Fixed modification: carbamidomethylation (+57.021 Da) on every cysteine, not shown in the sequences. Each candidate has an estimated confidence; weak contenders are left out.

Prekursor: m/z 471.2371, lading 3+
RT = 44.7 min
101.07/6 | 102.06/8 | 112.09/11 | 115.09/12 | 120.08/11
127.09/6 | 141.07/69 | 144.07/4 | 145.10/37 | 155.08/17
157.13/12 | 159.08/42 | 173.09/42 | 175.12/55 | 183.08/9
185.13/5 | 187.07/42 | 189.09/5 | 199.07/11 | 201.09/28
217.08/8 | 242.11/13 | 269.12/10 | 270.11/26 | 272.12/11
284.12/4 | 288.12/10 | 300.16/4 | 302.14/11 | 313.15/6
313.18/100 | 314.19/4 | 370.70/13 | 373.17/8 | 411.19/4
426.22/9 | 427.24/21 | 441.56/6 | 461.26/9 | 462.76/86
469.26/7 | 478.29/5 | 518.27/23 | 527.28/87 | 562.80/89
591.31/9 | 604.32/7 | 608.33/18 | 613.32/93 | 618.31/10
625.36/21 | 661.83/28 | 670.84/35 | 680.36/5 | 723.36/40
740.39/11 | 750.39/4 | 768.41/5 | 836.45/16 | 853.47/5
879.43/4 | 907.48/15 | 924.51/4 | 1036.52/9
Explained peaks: y1+ +R 175.12, y3+ +FR 478.29, y4+ +F 625.36, y4++ 313.18, y5+ +D 740.39, y5++ 370.70, y6+ +I 853.47, y6++ 427.24, y7+ +A 924.51, y7++ 462.76, y8++ +E 527.28, y9++ +A 562.80, y10++ +T 613.32, y11++ +D 670.84, b2+ +AD 187.07, b3+ +T 288.12, y2-NH3+ 314.19, y3-NH3+ 461.26, y4-NH3+ 608.33, y5-NH3+ 723.36, y6-NH3+ 836.45, y7-NH3+ 907.48, y8-NH3+ 1036.52, y8-H2O++ 518.27, y10-H2O++ 604.32, y11-H2O++ 661.83, b3-H2O+ 270.11, a2+ 159.08, internal TA-CO 145.10, internal TA-H2O 155.08, internal AI-CO 157.13, internal TA 173.09, internal AE-H2O 183.08, internal AI 185.13, internal DT-CO 189.09, internal DT-H2O 199.07, internal AE 201.09, internal DT 217.08, internal AEA 272.12, internal TAE-H2O 284.12, internal AID 300.16, internal TAE 302.14, internal TAEA 373.17, Imm-E 102.06, Imm-R-NH3 112.09, Imm-F 120.08
Leading candidate: ADTAEAIDFFRR
Chance of being right: 99%
Alternative assignments: none
Mods: none | Elemental formula: C62H94N18O20 | Monoisotopic mass: 1410.6892 Da | Precursor mass error: +0.2 ppm | Cleavages seen: 10 of 11 | From protein: alcohol dehydrogenase (FUG_LOCUS474722, A0A2H3HJW1) | Precursor neutral mass: 1410.689 Da

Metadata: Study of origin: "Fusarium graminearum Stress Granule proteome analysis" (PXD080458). The sample was prepared from Fusarium graminearum. Experimental condition: extract: stress granule-enriched fraction. Peptides were produced with trypsin as the protease. For these measurements the instrument was Q Exactive.